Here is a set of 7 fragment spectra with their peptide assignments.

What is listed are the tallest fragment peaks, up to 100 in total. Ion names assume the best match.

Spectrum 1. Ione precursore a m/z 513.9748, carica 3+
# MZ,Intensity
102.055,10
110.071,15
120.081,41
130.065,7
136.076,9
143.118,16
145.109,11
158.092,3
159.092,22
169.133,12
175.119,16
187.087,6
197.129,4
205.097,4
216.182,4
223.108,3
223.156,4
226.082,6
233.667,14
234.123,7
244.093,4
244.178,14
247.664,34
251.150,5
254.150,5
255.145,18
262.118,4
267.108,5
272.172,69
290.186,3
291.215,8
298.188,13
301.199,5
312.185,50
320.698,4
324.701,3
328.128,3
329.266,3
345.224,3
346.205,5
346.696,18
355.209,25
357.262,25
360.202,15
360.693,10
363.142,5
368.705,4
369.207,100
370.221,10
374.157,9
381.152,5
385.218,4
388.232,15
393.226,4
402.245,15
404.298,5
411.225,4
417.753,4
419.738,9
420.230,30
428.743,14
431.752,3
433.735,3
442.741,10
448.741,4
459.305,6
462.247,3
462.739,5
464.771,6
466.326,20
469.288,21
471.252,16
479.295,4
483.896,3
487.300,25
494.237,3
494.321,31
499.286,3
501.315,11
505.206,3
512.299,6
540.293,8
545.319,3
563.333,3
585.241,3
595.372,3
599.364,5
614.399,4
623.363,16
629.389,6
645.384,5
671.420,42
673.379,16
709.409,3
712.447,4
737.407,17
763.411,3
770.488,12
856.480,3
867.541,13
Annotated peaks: y1+ +R = 175.119 | y3+ +GL = 345.224 | y4+ +G = 402.245 | y5+ +V = 501.315 | y6+ +L = 614.399 | y7+ +G = 671.420 | y8+ +V = 770.488 | y9+ +P = 867.541 | b2+ +[iTRAQ4plex]-GV = 301.199 | b3+ +S = 388.232 | b4+ +V = 487.300 | b5+ +W = 673.379 | y1-NH3+ = 158.092 | y4-NH3+ = 385.218 | b3-H2O+ = 370.221 | b4-H2O+ = 469.288 | a4+ = 459.305 | a5+ = 645.384 | internal PVG = 254.150 | W immonium = 159.092 | whole tag = 145.109
Sequence: [iTRAQ4plex]-GVSVWPVGLVGGLR
Estimated confidence: 98%

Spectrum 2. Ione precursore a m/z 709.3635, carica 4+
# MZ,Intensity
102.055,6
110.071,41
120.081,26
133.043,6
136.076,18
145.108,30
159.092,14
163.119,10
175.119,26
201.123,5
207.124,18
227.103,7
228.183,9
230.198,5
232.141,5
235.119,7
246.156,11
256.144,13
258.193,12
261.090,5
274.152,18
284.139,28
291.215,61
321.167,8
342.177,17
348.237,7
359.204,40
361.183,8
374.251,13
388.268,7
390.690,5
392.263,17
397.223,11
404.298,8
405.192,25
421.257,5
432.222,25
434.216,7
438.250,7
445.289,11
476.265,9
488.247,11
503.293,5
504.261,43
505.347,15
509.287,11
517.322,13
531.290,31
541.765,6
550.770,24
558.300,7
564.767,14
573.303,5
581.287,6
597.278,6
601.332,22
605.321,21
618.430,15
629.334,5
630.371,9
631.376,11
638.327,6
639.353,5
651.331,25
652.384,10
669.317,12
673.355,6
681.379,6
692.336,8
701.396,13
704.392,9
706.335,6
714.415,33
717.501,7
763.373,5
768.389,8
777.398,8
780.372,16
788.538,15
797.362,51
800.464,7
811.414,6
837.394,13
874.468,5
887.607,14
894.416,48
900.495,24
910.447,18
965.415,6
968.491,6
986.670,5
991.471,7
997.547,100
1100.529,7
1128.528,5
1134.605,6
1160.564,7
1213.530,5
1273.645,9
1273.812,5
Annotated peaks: y1+ +K[iTRAQ4plex] = 291.215 | y2+ +M[Oxidation] = 438.250 | y3+ +A = 509.287 | y4+ +C[Carbamidomethyl] = 669.317 | y5+ +V = 768.389 | b1+ +[iTRAQ4plex]-I = 258.193 | b2+ +Y = 421.257 | b3+ +C[Carbamidomethyl] = 581.287 | b5+ +TD = 797.362 | b6+ +L = 910.447 | y2-CH4SO+ = 374.251 | y3-CH4SO+ = 445.289 | y4-CH4SO+ = 605.321 | y5-CH4SO+ = 704.392 | a1+ = 230.198 | C(cam) immonium = 133.043 | Y immonium = 136.076 | whole tag = 145.108
Sequence: [iTRAQ4plex]-IYC[Carbamidomethyl]TDLLNNDLK[iTRAQ4plex]DSIVC[Carbamidomethyl]AM[Oxidation]K[iTRAQ4plex]
Estimated confidence: 99%

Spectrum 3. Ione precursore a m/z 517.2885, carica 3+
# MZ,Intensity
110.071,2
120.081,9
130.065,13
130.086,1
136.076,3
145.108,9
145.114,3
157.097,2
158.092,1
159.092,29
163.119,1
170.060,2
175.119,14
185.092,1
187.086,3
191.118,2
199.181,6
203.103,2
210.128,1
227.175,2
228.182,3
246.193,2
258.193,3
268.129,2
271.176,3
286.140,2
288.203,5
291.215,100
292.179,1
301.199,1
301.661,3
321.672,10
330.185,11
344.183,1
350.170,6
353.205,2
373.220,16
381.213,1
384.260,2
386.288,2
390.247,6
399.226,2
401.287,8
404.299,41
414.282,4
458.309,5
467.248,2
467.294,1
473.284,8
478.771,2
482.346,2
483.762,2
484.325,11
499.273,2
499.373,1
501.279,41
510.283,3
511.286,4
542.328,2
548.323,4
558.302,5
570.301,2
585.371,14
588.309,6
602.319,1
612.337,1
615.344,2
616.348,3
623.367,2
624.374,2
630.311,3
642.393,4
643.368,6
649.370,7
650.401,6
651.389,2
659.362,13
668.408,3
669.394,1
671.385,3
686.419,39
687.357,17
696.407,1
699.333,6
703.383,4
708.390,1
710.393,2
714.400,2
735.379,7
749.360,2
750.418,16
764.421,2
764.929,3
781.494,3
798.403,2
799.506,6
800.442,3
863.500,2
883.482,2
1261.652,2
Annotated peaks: y1+ +R = 175.119 | y2+ +L = 288.203 | y3+ +L = 401.287 | y4+ +M[Oxidation] = 548.323 | y5+ +T = 649.370 | y6+ +T = 750.418 | y7+ +L = 863.500 | b1+ +[iTRAQ4plex]-L = 258.193 | b2+ +D = 373.220 | b3+ +Q = 501.279 | b4+ +W = 687.357 | b5+ +L = 800.442 | y1-NH3+ = 158.092 | y2-NH3+ = 271.176 | y3-NH3+ = 384.260 | y4-CH4SO+ = 484.325 | y5-CH4SO+ = 585.371 | y6-CH4SO+ = 686.419 | y7-CH4SO+ = 799.506 | b6-H2O+ = 883.482 | a3+ = 473.284 | a4+ = 659.362 | precursor-H2O+++ = 511.286 | W immonium = 159.092 | whole tag = 145.108
Sequence: [iTRAQ4plex]-LDQWLTTM[Oxidation]LLR
Estimated confidence: 99%

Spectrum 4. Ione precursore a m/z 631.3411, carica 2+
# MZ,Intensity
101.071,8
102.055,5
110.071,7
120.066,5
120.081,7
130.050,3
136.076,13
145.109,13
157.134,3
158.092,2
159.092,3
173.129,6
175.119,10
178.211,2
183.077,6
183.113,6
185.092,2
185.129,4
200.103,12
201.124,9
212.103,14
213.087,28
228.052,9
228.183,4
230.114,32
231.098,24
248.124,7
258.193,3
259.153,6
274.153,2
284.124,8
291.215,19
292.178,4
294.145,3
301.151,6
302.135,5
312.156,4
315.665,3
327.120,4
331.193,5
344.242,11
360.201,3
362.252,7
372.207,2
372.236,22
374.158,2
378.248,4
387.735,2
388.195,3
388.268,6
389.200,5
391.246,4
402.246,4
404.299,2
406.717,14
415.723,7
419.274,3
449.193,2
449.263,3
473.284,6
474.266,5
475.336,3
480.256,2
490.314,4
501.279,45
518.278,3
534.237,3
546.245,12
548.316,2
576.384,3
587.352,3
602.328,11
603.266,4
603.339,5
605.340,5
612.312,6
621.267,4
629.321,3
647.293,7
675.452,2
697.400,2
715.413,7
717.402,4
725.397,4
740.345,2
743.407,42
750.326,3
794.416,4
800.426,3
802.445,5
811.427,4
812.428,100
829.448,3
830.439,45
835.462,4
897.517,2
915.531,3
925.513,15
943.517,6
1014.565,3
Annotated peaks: y1+ +T = 120.066 | y2+ +Q = 248.124 | b2+ +[iTRAQ4plex]-GG = 259.153 | b3+ +L = 372.236 | b4+ +E = 501.279 | b6+ +EL = 743.407 | b7+ +S = 830.439 | b8+ +L = 943.517 | b9+ +A = 1014.565 | y1-H2O+ = 102.055 | y2-H2O+ = 230.114 | y2-NH3+ = 231.098 | y3-H2O+ = 301.151 | y3-NH3+ = 302.135 | b5-H2O+ = 612.312 | b6-H2O+ = 725.397 | b7-H2O+ = 812.428 | b8-H2O+ = 925.513 | a3+ = 344.242 | a4+ = 473.284 | a6+ = 715.413 | a7+ = 802.445 | a8+ = 915.531 | internal LA-CO = 157.134 | internal LS-CO = 173.129 | internal LS-H2O = 183.113 | internal LA = 185.129 | internal AQ = 200.103 | internal LS = 201.124 | Q immonium = 101.071 | whole tag = 145.109
Sequence: [iTRAQ4plex]-GGLEELSLAQT
Estimated confidence: 99%

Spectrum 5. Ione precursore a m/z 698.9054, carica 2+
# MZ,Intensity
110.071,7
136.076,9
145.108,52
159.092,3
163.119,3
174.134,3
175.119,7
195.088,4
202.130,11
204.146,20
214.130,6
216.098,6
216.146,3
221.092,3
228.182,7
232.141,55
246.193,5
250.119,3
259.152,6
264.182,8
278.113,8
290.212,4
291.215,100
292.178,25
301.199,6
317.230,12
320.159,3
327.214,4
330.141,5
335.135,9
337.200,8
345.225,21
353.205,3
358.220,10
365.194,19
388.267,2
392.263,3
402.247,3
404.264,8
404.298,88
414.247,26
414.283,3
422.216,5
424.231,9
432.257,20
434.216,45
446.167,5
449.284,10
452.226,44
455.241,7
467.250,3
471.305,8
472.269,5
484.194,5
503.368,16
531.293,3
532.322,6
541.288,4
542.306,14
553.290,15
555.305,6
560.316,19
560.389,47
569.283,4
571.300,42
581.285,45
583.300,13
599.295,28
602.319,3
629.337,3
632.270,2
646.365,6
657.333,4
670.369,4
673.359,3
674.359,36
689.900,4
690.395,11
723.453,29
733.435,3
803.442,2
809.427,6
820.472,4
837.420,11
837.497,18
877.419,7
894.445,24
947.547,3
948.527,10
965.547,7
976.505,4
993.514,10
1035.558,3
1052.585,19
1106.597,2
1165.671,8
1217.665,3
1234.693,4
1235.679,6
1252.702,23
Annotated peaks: y1+ +K[iTRAQ4plex] = 291.215 | y2+ +L = 404.298 | y3+ +V = 503.368 | y4+ +G = 560.389 | y5+ +Y = 723.453 | y6+ +N = 837.497 | y7+ +Q = 965.547 | y8+ +S = 1052.585 | y9+ +L = 1165.671 | b1+ +[iTRAQ4plex]-S = 232.141 | b2+ +L = 345.225 | b3+ +S = 432.257 | b4+ +Q = 560.316 | b5+ +N = 674.359 | b6+ +Y = 837.420 | b7+ +G = 894.445 | b8+ +V = 993.514 | b9+ +L = 1106.597 | y6-NH3+ = 820.472 | y7-NH3+ = 948.527 | y8-NH3+ = 1035.558 | b2-H2O+ = 327.214 | b3-H2O+ = 414.247 | b4-H2O+ = 542.306 | b5-NH3+ = 657.333 | b7-NH3+ = 877.419 | a1+ = 204.146 | a2+ = 317.230 | a3+ = 404.264 | a4+ = 532.322 | a5+ = 646.365 | a6+ = 809.427 | precursor-H2O++ = 689.900 | precursor-NH3++ = 690.395 | internal SQ = 216.098 | internal YG = 221.092 | internal NY-CO = 250.119 | internal NY = 278.113 | internal YGV = 320.159 | internal SQN = 330.141 | internal NYG = 335.135 | Y immonium = 136.076 | whole tag = 145.108
Sequence: [iTRAQ4plex]-SLSQNYGVLK[iTRAQ4plex]
Estimated confidence: 99%

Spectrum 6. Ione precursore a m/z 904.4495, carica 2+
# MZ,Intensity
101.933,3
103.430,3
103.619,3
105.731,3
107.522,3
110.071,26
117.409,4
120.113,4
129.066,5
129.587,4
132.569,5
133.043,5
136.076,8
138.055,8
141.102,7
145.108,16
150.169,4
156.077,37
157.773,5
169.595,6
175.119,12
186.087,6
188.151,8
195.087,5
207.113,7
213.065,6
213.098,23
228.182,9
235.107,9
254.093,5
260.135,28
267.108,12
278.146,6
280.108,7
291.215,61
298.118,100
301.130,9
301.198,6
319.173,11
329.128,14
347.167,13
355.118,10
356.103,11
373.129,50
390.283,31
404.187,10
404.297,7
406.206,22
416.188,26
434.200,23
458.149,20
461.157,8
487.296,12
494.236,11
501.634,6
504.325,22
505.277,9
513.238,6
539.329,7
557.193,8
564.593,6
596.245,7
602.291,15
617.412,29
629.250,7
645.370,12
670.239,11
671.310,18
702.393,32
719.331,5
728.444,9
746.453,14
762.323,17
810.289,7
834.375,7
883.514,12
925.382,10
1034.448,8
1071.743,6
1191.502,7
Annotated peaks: y1+ +K[iTRAQ4plex] = 291.215 | y2+ +V = 390.283 | y3+ +N = 504.325 | y4+ +L = 617.412 | y5+ +E = 746.453 | y6+ +H = 883.514 | b1+ +[iTRAQ4plex]-D = 260.135 | b2+ +S = 347.167 | b3+ +S = 434.200 | b5+ +PA = 602.291 | b6+ +C[Carbamidomethyl] = 762.323 | b7+ +Y = 925.382 | b9+ +HE = 1191.502 | b9++ = 596.245 | y3-NH3+ = 487.296 | y5-H2O+ = 728.444 | b3-H2O+ = 416.188 | b4-H2O+ = 513.238 | a2+ = 319.173 | a3+ = 406.206 | internal PAC[Carbamidomethyl] = 329.128 | internal C[Carbamidomethyl]YH = 461.157 | internal HELN = 494.236 | internal PAC[Carbamidomethyl]YH = 629.250 | H immonium = 110.071 | C(cam) immonium = 133.043 | Y immonium = 136.076 | whole tag = 145.108
Sequence: [iTRAQ4plex]-DSSPAC[Carbamidomethyl]YHELNVK[iTRAQ4plex]
Estimated confidence: 99%

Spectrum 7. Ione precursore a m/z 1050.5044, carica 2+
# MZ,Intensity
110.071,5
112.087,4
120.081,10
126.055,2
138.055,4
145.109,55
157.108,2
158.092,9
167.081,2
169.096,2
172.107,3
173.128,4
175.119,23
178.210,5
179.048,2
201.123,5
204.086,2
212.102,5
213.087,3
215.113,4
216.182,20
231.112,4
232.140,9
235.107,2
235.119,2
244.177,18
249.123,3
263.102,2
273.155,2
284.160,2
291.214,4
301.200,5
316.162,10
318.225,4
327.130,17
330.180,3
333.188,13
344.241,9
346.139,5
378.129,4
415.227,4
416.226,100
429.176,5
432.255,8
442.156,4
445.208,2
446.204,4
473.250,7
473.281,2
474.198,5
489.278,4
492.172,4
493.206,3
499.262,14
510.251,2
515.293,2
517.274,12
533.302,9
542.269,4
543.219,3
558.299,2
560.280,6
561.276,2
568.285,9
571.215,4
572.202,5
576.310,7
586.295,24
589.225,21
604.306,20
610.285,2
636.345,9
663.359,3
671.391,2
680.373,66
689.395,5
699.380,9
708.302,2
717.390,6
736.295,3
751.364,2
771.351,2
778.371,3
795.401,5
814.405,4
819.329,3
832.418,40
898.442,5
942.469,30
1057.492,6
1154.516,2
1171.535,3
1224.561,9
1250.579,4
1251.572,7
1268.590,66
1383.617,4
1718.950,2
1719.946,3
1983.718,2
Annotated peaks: y1+ +R = 175.119 | y2+ +G = 232.140 | y3+ +T = 333.188 | y4+ +V = 432.255 | y5+ +T = 533.302 | y6+ +F = 680.373 | y7+ +D = 795.401 | y8+ +F = 942.469 | y9+ +D = 1057.492 | y10+ +N = 1171.535 | y11+ +P = 1268.590 | y12+ +D = 1383.617 | b1+ +[iTRAQ4plex]-V = 244.177 | b2+ +G = 301.200 | b3+ +D = 416.226 | b4+ +T = 517.274 | b5+ +S = 604.306 | b6+ +L = 717.390 | b7+ +D = 832.418 | y1-H2O+ = 157.108 | y1-NH3+ = 158.092 | y2-NH3+ = 215.113 | y3-NH3+ = 316.162 | y4-NH3+ = 415.227 | y5-H2O+ = 515.293 | y7-NH3+ = 778.371 | y10-NH3+ = 1154.516 | y11-H2O+ = 1250.579 | y11-NH3+ = 1251.572 | b4-H2O+ = 499.262 | b5-H2O+ = 586.295 | b6-H2O+ = 699.380 | b7-H2O+ = 814.405 | a1+ = 216.182 | a4+ = 489.278 | a5+ = 576.310 | a6+ = 689.395 | internal SL-CO = 173.128 | internal SL = 201.123 | internal PN = 212.102 | internal DP = 213.087 | internal FT-H2O = 231.112 | internal DF-CO = 235.107 | internal FT = 249.123 | internal DF = 263.102 | internal DPN = 327.130 | internal DFD = 378.129 | internal DPND = 442.156 | internal PNDF = 474.198 | internal NDFD = 492.172 | internal PNDFD = 589.225 | internal PNDFDF = 736.295 | R-NH3 immonium = 112.087 | F immonium = 120.081 | whole tag = 145.109
Sequence: [iTRAQ4plex]-VGDTSLDPNDFDFTVTGR
Estimated confidence: 99%

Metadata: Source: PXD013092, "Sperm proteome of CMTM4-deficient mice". Organism(s): Mus musculus. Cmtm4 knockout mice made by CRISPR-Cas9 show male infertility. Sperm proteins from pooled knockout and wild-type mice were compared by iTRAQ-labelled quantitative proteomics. The sample: material: sperm; itraq mix: Cmtm4 knockout and wild type. Proteins were digested with trypsin. Instrument of acquisition: Q Exactive.